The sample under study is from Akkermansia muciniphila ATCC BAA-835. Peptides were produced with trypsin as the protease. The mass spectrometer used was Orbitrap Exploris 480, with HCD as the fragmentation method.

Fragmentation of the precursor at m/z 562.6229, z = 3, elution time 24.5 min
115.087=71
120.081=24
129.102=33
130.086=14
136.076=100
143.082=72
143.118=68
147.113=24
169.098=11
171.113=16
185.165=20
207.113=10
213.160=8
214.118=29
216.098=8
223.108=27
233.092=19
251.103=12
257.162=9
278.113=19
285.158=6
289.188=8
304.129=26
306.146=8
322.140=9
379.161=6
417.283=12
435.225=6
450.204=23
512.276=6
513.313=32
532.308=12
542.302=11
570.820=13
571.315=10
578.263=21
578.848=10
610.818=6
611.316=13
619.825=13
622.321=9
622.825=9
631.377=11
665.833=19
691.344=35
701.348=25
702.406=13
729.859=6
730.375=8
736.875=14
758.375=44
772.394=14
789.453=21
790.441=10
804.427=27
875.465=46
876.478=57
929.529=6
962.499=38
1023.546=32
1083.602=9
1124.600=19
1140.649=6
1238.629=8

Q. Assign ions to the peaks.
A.
147.113  y_1 +K
929.529  y_8
1083.602  y_10 +PG
542.302  y_10^2
570.820  y_11^2 +G
622.321  y_12^2 +C
665.833  y_13^2 +S
701.348  y_14^2 +A
729.859  y_15^2 +G
758.375  y_16^2 +G
171.113  b_2 +GL
285.158  b_4 +GG
129.102  y_1-H2O
130.086  y_1-NH3
143.118  a_2
257.162  a_4
216.098  int(GAS)
622.825  y_12^2+i

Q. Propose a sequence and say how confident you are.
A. GLGGASCGPGPMGRDIIK (prob. 0.99)
Probable co-eluting peptide: YSALIQGMDK (2+, m/z 563.29): b_2 251.103, b_3 322.140, b_4 435.225, y_4 450.204, y_5 578.263, y_6 691.344, y_7 804.427, y_8 875.465, y_9 962.499